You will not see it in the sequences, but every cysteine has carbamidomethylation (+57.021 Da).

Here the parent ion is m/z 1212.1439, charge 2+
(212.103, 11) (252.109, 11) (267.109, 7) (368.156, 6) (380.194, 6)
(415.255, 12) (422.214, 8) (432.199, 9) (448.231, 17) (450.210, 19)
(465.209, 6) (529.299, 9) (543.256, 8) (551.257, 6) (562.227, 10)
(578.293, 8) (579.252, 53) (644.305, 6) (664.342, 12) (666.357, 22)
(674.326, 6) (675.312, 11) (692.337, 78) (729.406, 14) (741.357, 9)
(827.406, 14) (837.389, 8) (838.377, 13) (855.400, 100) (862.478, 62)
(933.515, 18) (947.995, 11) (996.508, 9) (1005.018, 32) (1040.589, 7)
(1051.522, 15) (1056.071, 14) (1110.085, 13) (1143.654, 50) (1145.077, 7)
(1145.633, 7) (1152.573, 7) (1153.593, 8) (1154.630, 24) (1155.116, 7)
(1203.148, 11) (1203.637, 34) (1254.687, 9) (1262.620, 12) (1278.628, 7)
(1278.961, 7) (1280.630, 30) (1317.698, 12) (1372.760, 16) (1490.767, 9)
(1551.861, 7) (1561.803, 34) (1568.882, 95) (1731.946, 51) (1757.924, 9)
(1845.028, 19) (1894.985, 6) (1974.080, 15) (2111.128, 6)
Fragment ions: y4 at 415.255, y5 +N at 529.299, y6 +H at 666.357, y8 +PV at 862.478, y9 +A at 933.515, y11 +PL at 1143.654, y13 +TQ at 1372.760, y15 +PV at 1568.882, y16 +Y at 1731.946, y17 +I at 1845.028, y18 +Q(deam) at 1974.080, y19 +H at 2111.128, y19^2+ at 1056.071, y21^2+ +PT at 1155.116, b2 +NP at 212.103, b4 +TH at 450.210, b5 +Q(deam) at 579.252, b6 +I at 692.337, b7 +Y at 855.400, b9 +PV at 1051.522, b10 +T at 1152.573, b11 +Q at 1280.630, b13 +PL at 1490.767, b14 +A at 1561.803, b16 +PV at 1757.924, b17 +H at 1894.985, b17^2+ at 947.995, b18^2+ +N at 1005.018, b20^2+ +PI at 1110.085, b21^2+ +S at 1153.593, y12-NH3 at 1254.687, y15-NH3 at 1551.861, b4-H2O at 432.199, b5-NH3 at 562.227, b6-H2O at 674.326, b6-NH3 at 675.312, b7-H2O at 837.389, b7-NH3 at 838.377, b11-H2O at 1262.620, b18-NH3^2+ at 996.508, a4 at 422.214, a5 at 551.257, a6 at 664.342, a7 at 827.406, prec-NH3^2+ at 1203.637, internal HN at 252.109, internal HQ(deam) at 267.109, internal THQ(deam) at 368.156, internal HQ(deam)I at 380.194, internal PVHN at 448.231, internal PTHQ(deam) at 465.209, internal HQ(deam)IY at 543.256, internal PTHQ(deam)I at 578.293, internal PTHQ(deam)IY at 741.357
Likeliest peptide: NPTHQ(deam)IYPVTQPLAPVHNPISV
Assignment confidence: 99%
Competing matches: n/a
Error: +3.6 ppm
Explained intensity: 91%
Residues the ladder does not order: P8-V9, P12-L13, P15-V16, P19-I20

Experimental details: This one is from Homo sapiens. Sample details: material: breast milk. Fragmentation by HCD.